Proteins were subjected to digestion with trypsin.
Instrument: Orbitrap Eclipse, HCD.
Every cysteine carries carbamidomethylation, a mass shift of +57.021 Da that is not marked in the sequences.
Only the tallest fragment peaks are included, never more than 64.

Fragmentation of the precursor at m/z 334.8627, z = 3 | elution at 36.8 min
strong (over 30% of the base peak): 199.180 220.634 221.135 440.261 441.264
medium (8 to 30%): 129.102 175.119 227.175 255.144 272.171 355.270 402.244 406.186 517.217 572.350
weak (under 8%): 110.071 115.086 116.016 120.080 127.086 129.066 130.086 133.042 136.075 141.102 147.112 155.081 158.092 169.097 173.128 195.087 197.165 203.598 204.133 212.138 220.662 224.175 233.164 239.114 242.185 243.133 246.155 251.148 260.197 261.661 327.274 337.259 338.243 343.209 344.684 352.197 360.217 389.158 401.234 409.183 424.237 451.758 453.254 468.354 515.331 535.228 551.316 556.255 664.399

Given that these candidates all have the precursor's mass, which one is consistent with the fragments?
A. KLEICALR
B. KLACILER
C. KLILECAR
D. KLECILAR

Option C. Count the b and y ions that match: 2 for A, 2 for B, 8 for C and 3 for D.

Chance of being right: 99%
Annotation:
133.042	imm C(cam)
158.092	y1-NH3
175.119	y1
203.598	y3²⁺
224.175	b2-H2O
242.185	b2
246.155	y2
327.274	a3
337.259	b3-H2O
338.243	b3-NH3
355.270	b3
389.158	y3-NH3
406.186	y3
468.354	b4
517.217	y4-H2O
535.228	y4